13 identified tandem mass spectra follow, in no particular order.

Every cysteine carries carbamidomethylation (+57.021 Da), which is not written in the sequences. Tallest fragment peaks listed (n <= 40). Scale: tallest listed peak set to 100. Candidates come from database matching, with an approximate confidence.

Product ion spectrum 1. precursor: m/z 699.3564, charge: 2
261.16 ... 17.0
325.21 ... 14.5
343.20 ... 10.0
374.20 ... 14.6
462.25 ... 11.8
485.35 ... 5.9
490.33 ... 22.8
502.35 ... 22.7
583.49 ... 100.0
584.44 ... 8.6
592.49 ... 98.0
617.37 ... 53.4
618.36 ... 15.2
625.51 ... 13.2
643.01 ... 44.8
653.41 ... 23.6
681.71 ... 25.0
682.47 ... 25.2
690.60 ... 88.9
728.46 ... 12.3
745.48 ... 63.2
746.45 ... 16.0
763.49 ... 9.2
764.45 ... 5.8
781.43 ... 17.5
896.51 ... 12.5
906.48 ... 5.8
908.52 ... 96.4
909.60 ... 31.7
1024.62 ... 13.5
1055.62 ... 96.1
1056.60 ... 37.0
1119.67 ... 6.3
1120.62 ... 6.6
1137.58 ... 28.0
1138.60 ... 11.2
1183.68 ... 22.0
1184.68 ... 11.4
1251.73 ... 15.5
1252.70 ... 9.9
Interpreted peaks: 261.16 y(2)+ +NK | 374.20 y(3)+ +I | 502.35 y(4)+ +Q | 617.37 y(5)+ +D | 745.48 y(6)+ +Q | 908.52 y(7)+ +Y | 1055.62 y(8)+ +F | 1183.68 y(9)+ +Q | 592.49 y(9)++ | 643.01 y(10)++ +T | 343.20 b(3)+ +LTQ | 490.33 b(4)+ +F | 653.41 b(5)+ +Y | 781.43 b(6)+ +Q | 896.51 b(7)+ +D | 1024.62 b(8)+ +Q | 1137.58 b(9)+ +I | 1251.73 b(10)+ +N | 485.35 y(4)-NH3+ | 728.46 y(6)-NH3+ | 583.49 y(9)-H2O++ | 325.21 b(3)-H2O+ | 763.49 b(6)-H2O+ | 1119.67 b(9)-H2O+ | 1120.62 b(9)-NH3+ | 462.25 a(4)+ | 690.60 prec-H2O++ | 618.36 y(5)+ isotope | 746.45 y(6)+ isotope | 909.60 y(7)+ isotope | 1056.60 y(8)+ isotope | 1138.60 b(9)+ isotope | 1184.68 y(9)+ isotope | 1252.70 b(10)+ isotope
Potential peptides: {"LTQFYQDQINK": 0.99}
Molecular formula: C63H96N16O20
Matched intensity: 93%
Organism: Staphylococcus aureus

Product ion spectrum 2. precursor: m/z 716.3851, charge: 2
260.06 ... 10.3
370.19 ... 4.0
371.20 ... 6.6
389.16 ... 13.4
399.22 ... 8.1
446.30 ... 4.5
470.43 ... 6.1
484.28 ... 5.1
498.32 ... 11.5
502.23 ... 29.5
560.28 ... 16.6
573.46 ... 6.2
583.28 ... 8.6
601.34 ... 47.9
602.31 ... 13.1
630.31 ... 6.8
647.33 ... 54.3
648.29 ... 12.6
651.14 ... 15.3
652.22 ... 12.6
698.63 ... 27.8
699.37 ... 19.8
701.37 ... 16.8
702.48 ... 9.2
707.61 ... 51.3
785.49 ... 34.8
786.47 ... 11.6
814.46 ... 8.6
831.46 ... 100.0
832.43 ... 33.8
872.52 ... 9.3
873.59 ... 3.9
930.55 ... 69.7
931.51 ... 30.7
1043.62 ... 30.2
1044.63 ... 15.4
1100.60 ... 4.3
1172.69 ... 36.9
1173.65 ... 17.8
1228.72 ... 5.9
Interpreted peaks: 446.30 y(4)+ | 560.28 y(5)+ +N | 647.33 y(6)+ +S | 831.46 y(8)+ +IA | 930.55 y(9)+ +V | 1043.62 y(10)+ +I | 1172.69 y(11)+ +E | 651.14 y(12)++ +K | 260.06 b(2)+ +MK | 389.16 b(3)+ +E | 502.23 b(4)+ +I | 601.34 b(5)+ +V | 785.49 b(7)+ +IA | 872.52 b(8)+ +S | 1100.60 b(10)+ +NN | 1228.72 b(11)+ +Q | 630.31 y(6)-NH3+ | 701.37 y(7)-NH3+ | 814.46 y(8)-NH3+ | 371.20 b(3)-H2O+ | 484.28 b(4)-H2O+ | 583.28 b(5)-H2O+ | 573.46 a(5)+ | 707.61 prec-H2O++ | 602.31 b(5)+ isotope | 648.29 y(6)+ isotope | 702.48 y(7)-NH3+ isotope | 786.47 b(7)+ isotope | 832.43 y(8)+ isotope | 873.59 b(8)+ isotope | 931.51 y(9)+ isotope | 1044.63 y(10)+ isotope | 1173.65 y(11)+ isotope
Potential peptides: {"MKEIVIASNNQGK": 0.99}
Molecular formula: C60H106N18O20S
Matched intensity: 89%
Organism: Staphylococcus aureus

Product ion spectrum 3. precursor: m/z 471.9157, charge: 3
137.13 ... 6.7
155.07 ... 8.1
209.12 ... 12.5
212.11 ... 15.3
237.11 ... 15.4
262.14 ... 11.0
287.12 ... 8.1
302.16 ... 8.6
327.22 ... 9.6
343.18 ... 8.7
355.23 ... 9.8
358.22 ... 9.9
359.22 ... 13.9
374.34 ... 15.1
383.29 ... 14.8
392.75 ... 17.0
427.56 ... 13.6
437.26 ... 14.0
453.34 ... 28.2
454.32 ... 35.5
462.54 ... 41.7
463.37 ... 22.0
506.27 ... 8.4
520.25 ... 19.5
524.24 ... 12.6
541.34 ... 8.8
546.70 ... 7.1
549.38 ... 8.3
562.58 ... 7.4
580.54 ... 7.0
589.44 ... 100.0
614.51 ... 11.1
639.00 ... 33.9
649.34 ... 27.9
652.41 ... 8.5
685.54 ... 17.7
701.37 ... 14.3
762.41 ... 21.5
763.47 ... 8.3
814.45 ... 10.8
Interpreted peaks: 262.14 y(2)+ +SR | 520.25 y(4)+ +EE | 649.34 y(5)+ +E | 762.41 y(6)+ +L | 589.44 y(10)++ | 639.00 y(11)++ +V | 237.11 b(2)+ +HV | 524.24 b(5)+ +SSL | 652.41 b(6)+ +K | 383.29 b(7)++ +L | 580.54 y(10)-H2O++ | 506.27 b(5)-H2O+ | 374.34 b(7)-H2O++ | 209.12 a(2)+ | 763.47 y(6)+ isotope
Potential peptides: {"HVSSLKLEEESR": 0.99}
Molecular formula: C59H100N18O22
Matched intensity: 47%
Organism: Staphylococcus aureus

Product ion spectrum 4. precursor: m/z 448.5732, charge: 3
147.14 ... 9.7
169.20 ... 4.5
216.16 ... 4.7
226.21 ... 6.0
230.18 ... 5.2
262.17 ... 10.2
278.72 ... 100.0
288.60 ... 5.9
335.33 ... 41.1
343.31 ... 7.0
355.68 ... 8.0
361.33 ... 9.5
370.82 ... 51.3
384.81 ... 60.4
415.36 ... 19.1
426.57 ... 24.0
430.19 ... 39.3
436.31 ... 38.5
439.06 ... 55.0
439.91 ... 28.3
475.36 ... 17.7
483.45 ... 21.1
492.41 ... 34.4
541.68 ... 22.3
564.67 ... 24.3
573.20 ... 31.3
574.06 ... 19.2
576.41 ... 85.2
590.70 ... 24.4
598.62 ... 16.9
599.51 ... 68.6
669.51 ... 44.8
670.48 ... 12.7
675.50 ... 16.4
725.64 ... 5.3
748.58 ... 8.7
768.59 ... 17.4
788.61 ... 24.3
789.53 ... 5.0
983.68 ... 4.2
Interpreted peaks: 147.14 y(1)+ +K | 262.17 y(2)+ +D | 361.33 y(3)+ +V | 475.36 y(4)+ +N | 576.41 y(5)+ +T | 288.60 y(5)++ | 675.50 y(6)+ +V | 788.61 y(7)+ +L | 278.72 b(4)++ | 669.51 b(5)+ +L | 335.33 b(5)++ | 768.59 b(6)+ +V | 384.81 b(6)++ | 983.68 b(8)+ +TN | 492.41 b(8)++ | 541.68 b(9)++ +V | 599.51 b(10)++ +D | 343.31 y(3)-H2O+ | 426.57 b(7)-H2O++ | 483.45 b(8)-H2O++ | 590.70 b(10)-H2O++ | 670.48 b(5)+ isotope | 789.53 y(7)+ isotope
Potential peptides: {"HRFDLVTNVDK": 0.99}
Molecular formula: C59H94N18O18
Matched intensity: 65%
Organism: Staphylococcus aureus

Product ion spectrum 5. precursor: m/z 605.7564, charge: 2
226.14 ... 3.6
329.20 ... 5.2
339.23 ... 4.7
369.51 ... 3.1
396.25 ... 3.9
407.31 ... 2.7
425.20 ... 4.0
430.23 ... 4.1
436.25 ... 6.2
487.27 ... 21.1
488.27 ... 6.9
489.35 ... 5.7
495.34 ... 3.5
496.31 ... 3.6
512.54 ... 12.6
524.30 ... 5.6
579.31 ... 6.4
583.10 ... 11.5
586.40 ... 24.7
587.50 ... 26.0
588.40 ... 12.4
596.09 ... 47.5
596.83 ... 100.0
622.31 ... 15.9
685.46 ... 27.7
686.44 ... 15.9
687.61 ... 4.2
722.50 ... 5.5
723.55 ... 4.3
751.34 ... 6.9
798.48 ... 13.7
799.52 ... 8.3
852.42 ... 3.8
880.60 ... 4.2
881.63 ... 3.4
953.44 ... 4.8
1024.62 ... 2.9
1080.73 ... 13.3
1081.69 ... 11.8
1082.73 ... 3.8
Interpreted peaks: 436.25 y(3)+ +CEK | 622.31 y(4)+ +W | 751.34 y(5)+ +E | 852.42 y(6)+ +T | 953.44 y(7)+ +T | 596.83 prec-H2O++
Potential peptides: {"QETTEWCEK": 0.99}
Molecular formula: C50H75N13O20S
Matched intensity: 29%
Organism: Staphylococcus aureus

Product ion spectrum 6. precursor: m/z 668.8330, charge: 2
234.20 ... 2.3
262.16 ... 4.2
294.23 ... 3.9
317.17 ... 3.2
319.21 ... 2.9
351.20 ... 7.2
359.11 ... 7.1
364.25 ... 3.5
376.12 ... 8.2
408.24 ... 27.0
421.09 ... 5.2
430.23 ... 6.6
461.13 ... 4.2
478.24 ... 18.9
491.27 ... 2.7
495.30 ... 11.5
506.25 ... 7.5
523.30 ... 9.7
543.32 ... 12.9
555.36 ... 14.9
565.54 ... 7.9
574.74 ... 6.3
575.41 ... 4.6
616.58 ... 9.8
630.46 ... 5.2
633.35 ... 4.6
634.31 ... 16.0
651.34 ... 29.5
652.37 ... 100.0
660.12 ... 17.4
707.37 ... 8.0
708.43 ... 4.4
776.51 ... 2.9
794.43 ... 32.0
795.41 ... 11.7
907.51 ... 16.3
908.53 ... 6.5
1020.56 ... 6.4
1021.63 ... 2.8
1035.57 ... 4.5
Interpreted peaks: 234.20 y(2)+ +SK | 491.27 y(4)+ +QE | 707.37 y(6)+ +DT | 794.43 y(7)+ +S | 907.51 y(8)+ +L | 1020.56 y(9)+ +L | 574.74 y(10)++ +Q | 317.17 b(3)+ +STQ | 430.23 b(4)+ +L | 543.32 b(5)+ +L | 630.46 b(6)+ +S | 776.51 y(7)-H2O+ | 616.58 y(11)-H2O++ | 660.12 prec-H2O++ | 708.43 y(6)+ isotope | 795.41 y(7)+ isotope | 908.53 y(8)+ isotope | 1021.63 y(9)+ isotope
Potential peptides: {"STQLLSDTQESK": 0.99}
Molecular formula: C54H93N15O24
Matched intensity: 34%
Organism: Staphylococcus aureus

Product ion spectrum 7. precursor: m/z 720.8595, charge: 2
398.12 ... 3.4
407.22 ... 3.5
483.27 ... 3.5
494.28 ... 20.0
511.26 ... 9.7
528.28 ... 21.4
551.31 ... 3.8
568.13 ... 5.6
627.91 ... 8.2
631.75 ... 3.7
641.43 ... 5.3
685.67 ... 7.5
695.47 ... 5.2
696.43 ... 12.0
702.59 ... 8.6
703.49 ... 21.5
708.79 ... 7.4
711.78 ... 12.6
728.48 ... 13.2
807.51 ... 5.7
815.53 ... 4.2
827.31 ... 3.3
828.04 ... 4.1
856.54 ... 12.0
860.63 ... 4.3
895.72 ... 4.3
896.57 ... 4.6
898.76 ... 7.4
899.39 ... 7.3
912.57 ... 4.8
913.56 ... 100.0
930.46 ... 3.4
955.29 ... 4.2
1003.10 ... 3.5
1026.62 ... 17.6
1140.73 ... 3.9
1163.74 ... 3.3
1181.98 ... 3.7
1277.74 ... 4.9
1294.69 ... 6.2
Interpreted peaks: 407.22 y(3)+ +FIK | 494.28 y(4)+ +S | 641.43 y(5)+ +F | 728.48 y(6)+ +S | 856.54 y(7)+ +Q | 913.56 y(8)+ +G | 1026.62 y(9)+ +L | 1140.73 y(10)+ +N | 627.91 y(11)++ +N | 528.28 b(5)+ | 1294.69 b(12)+ | 896.57 y(8)-NH3+ | 398.12 b(4)-NH3+ | 511.26 b(5)-NH3+ | 695.47 b(7)-H2O+ | 696.43 b(7)-NH3+ | 930.46 b(9)-NH3+ | 1277.74 b(12)-NH3+ | 711.78 prec-H2O++
Potential peptides: {"ADNNLGQSFSFIK": 0.99}
Molecular formula: C64H97N17O21
Matched intensity: 69%

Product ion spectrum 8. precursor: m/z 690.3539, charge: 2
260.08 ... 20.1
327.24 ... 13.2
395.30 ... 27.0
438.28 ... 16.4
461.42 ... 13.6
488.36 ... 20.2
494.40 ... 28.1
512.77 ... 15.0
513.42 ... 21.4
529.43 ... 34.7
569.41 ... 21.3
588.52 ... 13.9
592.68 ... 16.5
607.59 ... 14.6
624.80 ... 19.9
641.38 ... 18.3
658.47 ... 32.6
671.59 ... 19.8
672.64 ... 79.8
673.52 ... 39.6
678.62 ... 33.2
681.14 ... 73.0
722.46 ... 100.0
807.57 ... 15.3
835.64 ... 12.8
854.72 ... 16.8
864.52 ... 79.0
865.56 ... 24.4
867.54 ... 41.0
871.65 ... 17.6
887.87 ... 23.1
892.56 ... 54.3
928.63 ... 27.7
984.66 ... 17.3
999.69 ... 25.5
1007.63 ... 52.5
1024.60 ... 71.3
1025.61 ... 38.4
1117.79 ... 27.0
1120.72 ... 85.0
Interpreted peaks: 438.28 y(3)+ +YQK | 722.46 y(6)+ +GNL | 835.64 y(7)+ +I | 892.56 y(8)+ +G | 1007.63 y(9)+ +D | 1120.72 y(10)+ +L | 260.08 b(2)+ +MQ | 488.36 b(4)+ +LD | 658.47 b(6)+ +GI | 641.38 b(6)-NH3+ | 681.14 prec-H2O++
Potential peptides: {"MQLDGIGNLYQK": 0.99}
Molecular formula: C60H98N16O19S
Matched intensity: 37%
Organism: Staphylococcus aureus

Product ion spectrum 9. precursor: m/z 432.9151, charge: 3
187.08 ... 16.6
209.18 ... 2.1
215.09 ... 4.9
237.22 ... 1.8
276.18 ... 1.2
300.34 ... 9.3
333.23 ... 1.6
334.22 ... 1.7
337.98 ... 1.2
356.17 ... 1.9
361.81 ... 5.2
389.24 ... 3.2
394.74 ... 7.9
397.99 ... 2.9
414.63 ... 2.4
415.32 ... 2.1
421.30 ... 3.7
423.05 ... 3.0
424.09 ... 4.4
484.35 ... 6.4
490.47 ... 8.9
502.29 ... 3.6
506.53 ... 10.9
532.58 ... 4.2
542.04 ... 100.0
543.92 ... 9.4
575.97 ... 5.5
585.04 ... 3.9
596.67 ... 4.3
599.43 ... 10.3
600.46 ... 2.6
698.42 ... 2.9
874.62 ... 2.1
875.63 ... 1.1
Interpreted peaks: 276.18 y(2)+ +EK | 389.24 y(3)+ +I | 502.29 y(4)+ +I | 599.43 y(5)+ +P | 300.34 y(5)++ | 874.62 y(7)+ +FK | 506.53 y(8)++ +H | 542.04 y(9)++ +A | 394.74 y(10)+++ +V | 215.09 b(2)+ +DV | 423.05 b(4)+ +AH | 698.42 b(6)+ +FK | 575.97 b(10)++ | 484.35 y(4)-H2O+ | 187.08 a(2)+ | 600.46 y(5)+ isotope | 875.63 y(7)+ isotope
Potential peptides: {"DVAHFKPIIEK": 0.99}
Molecular formula: C61H97N15O16
Matched intensity: 76%
Organism: Staphylococcus aureus

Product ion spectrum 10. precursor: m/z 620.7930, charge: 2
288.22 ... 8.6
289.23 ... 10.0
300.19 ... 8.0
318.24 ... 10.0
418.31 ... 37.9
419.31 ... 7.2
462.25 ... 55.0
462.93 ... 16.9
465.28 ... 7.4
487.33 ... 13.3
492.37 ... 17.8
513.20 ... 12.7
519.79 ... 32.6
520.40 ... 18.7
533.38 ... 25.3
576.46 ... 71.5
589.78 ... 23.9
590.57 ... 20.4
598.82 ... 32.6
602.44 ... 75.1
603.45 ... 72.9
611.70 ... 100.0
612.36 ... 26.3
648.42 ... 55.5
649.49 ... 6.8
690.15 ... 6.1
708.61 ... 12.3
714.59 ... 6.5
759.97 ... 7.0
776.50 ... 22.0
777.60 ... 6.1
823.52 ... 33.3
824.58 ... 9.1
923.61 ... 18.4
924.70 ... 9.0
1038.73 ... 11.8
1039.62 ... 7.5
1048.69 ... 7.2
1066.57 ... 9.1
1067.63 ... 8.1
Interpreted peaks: 418.31 y(3)+ +KDR | 533.38 y(4)+ +D | 648.42 y(5)+ +D | 776.50 y(6)+ +K | 923.61 y(7)+ +F | 462.25 y(7)++ | 1038.73 y(8)+ +D | 519.79 y(8)++ | 318.24 b(3)+ +TTD | 465.28 b(4)+ +F | 823.52 b(7)+ +KDD | 1066.57 b(9)+ +KD | 300.19 b(3)-H2O+ | 1048.69 b(9)-H2O+ | 611.70 prec-H2O++ | 419.31 y(3)+ isotope | 649.49 y(5)+ isotope | 777.60 y(6)+ isotope | 824.58 b(7)+ isotope | 924.70 y(7)+ isotope | 1039.62 y(8)+ isotope
Potential peptides: {"TTDFKDDKDR": 0.99}
Molecular formula: C51H81N15O21
Matched intensity: 51%
Organism: Staphylococcus aureus

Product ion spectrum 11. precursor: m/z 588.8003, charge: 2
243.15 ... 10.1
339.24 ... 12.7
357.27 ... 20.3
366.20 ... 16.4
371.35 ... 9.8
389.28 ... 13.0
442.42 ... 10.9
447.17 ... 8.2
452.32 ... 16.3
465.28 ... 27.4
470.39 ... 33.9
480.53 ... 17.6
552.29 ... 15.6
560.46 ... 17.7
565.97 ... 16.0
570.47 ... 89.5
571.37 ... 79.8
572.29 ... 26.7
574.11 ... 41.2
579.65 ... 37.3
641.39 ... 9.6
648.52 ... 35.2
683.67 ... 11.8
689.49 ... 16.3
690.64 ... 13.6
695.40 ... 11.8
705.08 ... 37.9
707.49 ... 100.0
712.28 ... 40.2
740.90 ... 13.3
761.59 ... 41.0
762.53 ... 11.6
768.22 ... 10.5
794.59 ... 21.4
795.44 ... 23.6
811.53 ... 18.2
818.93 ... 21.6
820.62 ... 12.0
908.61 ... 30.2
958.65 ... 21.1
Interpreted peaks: 366.20 y(3)+ +M(+15.99)SL | 465.28 y(4)+ +V | 707.49 y(6)+ +NQ | 820.62 y(7)+ +L | 357.27 b(3)+ +ENI | 470.39 b(4)+ +L | 712.28 b(6)+ +NQ | 811.53 b(7)+ +V | 958.65 b(8)+ +M(+15.99) | 689.49 y(6)-H2O+ | 339.24 b(3)-H2O+ | 452.32 b(4)-H2O+ | 695.40 b(6)-NH3+ | 794.59 b(7)-NH3+ | 442.42 a(4)+ | 579.65 prec-H2O++
Potential peptides: {"ENILNQVM(+15.99)SL": 0.99}
Molecular formula: C49H85N13O18S
Matched intensity: 41%
Organism: Staphylococcus aureus

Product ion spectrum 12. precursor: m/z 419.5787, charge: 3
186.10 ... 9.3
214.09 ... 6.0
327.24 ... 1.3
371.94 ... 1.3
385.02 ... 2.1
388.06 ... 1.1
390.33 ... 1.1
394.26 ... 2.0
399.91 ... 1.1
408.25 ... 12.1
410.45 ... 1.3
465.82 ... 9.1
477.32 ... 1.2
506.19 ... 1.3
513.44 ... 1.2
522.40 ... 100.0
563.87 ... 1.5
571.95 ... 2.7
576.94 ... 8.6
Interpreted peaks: 465.82 y(8)++ | 522.40 y(9)++ +L | 571.95 y(10)++ +V | 214.09 b(2)+ +NV | 186.10 a(2)+
Potential peptides: {"NVLSTLEQPKK": 0.90}
Molecular formula: C55H97N15O18
Matched intensity: 77%
Organism: Staphylococcus aureus

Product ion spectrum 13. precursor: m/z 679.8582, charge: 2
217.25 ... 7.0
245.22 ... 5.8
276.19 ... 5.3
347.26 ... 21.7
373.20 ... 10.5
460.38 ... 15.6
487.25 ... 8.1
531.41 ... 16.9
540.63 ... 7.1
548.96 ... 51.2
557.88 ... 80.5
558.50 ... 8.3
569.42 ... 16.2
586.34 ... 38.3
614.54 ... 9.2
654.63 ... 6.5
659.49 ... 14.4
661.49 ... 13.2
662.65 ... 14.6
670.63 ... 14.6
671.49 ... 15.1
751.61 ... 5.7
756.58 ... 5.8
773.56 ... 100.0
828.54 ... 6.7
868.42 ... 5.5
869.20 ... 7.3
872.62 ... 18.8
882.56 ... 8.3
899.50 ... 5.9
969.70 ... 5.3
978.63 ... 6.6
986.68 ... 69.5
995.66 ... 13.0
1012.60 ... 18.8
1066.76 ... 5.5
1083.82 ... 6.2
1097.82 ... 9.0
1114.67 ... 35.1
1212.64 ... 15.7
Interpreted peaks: 276.19 y(2)+ +EK | 347.26 y(3)+ +A | 460.38 y(4)+ +L | 531.41 y(5)+ +A | 659.49 y(6)+ +Q | 773.56 y(7)+ +N | 872.62 y(8)+ +V | 986.68 y(9)+ +N | 1114.67 y(10)+ +Q | 557.88 y(10)++ | 614.54 y(11)++ +I | 245.22 b(2)+ +MI | 373.20 b(3)+ +Q | 487.25 b(4)+ +N | 586.34 b(5)+ +V | 828.54 b(7)+ +NQ | 899.50 b(8)+ +A | 1012.60 b(9)+ +L | 1083.82 b(10)+ +A | 1212.64 b(11)+ +E | 756.58 y(7)-NH3+ | 969.70 y(9)-NH3+ | 548.96 y(10)-H2O++ | 569.42 b(5)-NH3+ | 882.56 b(8)-NH3+ | 995.66 b(9)-NH3+ | 1066.76 b(10)-NH3+ | 217.25 a(2)+
Potential peptides: {"MIQNVNQALAEK": 0.99}
Molecular formula: C57H99N17O19S
Matched intensity: 84%
Organism: Staphylococcus aureus

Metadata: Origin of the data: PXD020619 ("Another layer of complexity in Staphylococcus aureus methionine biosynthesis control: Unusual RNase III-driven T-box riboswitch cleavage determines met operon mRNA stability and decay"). In terms of species, the sample is from Staphylococcus aureus subsp. aureus str. Newman. Protein cleavage by trypsin. Fragment m/z values are accurate only to about 0.5.